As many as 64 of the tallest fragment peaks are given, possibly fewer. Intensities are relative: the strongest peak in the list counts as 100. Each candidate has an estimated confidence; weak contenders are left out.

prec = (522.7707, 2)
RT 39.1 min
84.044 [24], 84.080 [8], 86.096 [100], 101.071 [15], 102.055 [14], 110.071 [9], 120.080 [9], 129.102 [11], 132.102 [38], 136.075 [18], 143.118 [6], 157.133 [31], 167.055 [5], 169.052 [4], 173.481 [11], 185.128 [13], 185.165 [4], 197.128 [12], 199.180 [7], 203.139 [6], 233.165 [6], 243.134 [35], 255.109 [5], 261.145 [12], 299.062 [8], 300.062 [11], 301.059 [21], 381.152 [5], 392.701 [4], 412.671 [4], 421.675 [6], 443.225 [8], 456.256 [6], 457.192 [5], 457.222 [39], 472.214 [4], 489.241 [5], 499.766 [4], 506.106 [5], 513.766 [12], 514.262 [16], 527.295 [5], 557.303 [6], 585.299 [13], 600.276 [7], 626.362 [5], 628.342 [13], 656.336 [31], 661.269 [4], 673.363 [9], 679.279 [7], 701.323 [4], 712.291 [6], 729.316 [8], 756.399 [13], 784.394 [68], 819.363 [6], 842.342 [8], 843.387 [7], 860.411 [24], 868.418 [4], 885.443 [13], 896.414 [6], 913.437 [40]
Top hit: ALDREAQEL - very strong
Modified residues: none
Elemental formula: C43H73N13O17
Calculated mass: 1043.5247 Da
Matched intensity: 68%
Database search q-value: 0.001
Observed mass: 1043.527 Da
Order taken from the database: A1-L2, D3-R4
What each peak is: imm(E-H2O) (84.044); imm(L/I) (86.096); imm(Q) (101.071); imm(E) (102.055); y1+ (132.102); a2+ (157.133); b2+ (185.128); y2-H2O+ (243.134); y2+ (261.145); b7++ (392.701); b4+ (456.256); b8++ (457.222); int. DREA (472.214); parent-H2O++ (513.766); int. LDRE (514.262); a5+ (557.303); b5+ (585.299); a6+ (628.342); b6+ (656.336); a7+ (756.399); b7+ (784.394); y7-NH3+ (843.387); y7+ (860.411); a8+ (885.443); b8-NH3+ (896.414); b8+ (913.437)

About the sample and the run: This one is from Homo sapiens. Experimental condition: run type: fraction series; strain: SK-N-MC expressing HLA-A*02:01; material: cells; health: Ewing sarcoma; treatment: interferon gamma; dose: 100 IU/mL; time: 24 h; extract: HLA class I peptides (bb7.2 immunoprecipitation); fraction: 3. No enzymatic digestion preceded the measurement of these peptides. The spectra come from Orbitrap Fusion, and fragmentation was by HCD.